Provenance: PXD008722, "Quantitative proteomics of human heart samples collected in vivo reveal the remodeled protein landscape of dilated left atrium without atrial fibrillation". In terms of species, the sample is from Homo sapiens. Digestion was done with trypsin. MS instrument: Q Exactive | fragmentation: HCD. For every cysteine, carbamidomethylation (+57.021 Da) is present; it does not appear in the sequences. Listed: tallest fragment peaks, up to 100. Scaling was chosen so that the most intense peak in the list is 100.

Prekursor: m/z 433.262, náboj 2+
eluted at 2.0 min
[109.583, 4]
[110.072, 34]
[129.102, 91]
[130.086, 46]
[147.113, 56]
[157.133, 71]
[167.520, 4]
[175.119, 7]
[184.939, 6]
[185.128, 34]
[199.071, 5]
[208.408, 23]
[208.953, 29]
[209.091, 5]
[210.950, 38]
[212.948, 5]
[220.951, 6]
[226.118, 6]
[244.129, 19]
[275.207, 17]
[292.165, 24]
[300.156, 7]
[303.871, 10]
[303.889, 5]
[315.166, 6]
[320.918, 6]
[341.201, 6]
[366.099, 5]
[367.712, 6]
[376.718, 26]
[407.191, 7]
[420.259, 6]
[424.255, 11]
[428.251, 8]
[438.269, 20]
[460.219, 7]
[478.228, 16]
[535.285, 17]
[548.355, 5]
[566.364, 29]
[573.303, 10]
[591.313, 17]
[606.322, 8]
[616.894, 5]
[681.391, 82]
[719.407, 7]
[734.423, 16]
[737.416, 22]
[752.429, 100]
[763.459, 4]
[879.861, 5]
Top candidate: LADKYKK (confidence 0.99)
Modified residues: none
Monoisotopic mass: 864.5069 Da
Intensity explained: 75%
Protein: Protein disulfide-isomerase A6 (PDIA6, Q15084)
Position in protein: 323-329
Observed mass: 864.509 Da
Order not shown by the fragments: none
Peak labels:
- 129.102: y1-18
- 130.086: y1-17
- 147.113: y1
- 157.133: a2
- 185.128: b2
- 244.129: internal-DK
- 275.207: y2
- 292.165: internal-KY
- 300.156: b3
- 315.166: internal-ADK
- 341.201: y5^2
- 367.712: y6-18^2
- 376.718: y6^2
- 407.191: internal-DKY
- 420.259: y3-18
- 424.255: p-18^2
- 428.251: b4
- 438.269: y3
- 478.228: internal-ADKY
- 535.285: internal-DKYK
- 548.355: y4-18
- 566.364: y4
- 573.303: b5-18
- 591.313: b5
- 681.391: y5
- 719.407: b6
- 734.423: y6-18
- 752.429: y6